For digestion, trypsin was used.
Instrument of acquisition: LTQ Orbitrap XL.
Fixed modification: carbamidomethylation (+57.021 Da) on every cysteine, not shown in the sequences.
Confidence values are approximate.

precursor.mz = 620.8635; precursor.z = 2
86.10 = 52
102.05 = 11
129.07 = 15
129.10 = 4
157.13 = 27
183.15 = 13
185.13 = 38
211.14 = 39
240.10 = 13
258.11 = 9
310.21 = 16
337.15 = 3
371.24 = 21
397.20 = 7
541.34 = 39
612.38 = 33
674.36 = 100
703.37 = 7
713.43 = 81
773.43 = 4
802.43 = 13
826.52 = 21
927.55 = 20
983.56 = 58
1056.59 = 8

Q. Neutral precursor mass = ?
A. 1239.712 Da, obtained as 2 × (m/z − 1.00728).

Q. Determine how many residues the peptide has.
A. 12 residues long.

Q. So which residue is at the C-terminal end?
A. R (arginine).

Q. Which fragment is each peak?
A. 86.10 = immonium L/I; 102.05 = immonium E; 129.07 = AG internal; 157.13 = a2; 183.15 = LP-CO internal; 185.13 = b2; 211.14 = LP internal; 310.21 = LPV internal; 371.24 = y3; 397.20 = b4-H2O; 541.34 = y5; 612.38 = y6; 713.43 = y7; 826.52 = y8; 927.55 = y9; 1056.59 = y10

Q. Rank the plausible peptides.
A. LAETLTAGLPVR
Match probability: 0.99